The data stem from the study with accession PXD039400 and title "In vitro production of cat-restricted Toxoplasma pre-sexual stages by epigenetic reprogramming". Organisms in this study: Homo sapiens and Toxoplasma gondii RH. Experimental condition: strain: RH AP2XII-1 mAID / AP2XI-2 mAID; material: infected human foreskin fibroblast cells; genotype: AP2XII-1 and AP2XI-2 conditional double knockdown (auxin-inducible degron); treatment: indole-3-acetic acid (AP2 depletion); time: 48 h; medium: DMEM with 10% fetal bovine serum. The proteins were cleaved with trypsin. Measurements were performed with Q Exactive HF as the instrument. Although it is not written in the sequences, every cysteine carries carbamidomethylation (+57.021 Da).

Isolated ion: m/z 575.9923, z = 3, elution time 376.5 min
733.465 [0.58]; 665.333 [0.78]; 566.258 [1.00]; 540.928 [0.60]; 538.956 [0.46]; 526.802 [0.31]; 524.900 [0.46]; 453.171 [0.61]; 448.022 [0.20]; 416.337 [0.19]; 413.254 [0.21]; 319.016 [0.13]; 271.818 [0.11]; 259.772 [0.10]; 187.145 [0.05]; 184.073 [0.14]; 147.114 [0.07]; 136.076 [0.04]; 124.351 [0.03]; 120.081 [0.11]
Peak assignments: 147.114 (y1 +K), 733.465 (y6), 453.171 (b4), 566.258 (b5 +L), 665.333 (b6 +V), 120.081 (immonium F)
Potential peptides:
  HEADLVQSLLNVFLK, 0.90
Modified residues: none
Elemental formula: C79H128N20O23
Precursor mass error: +5.2 ppm
Explained intensity: 51%
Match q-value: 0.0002
Source protein: WD domain, G-beta repeat-containing protein (BN1205_016990, B9Q5R6)
Species: Toxoplasma gondii
Order not fixed by the main ion series: H1-D4, Q7-L9, L10-L14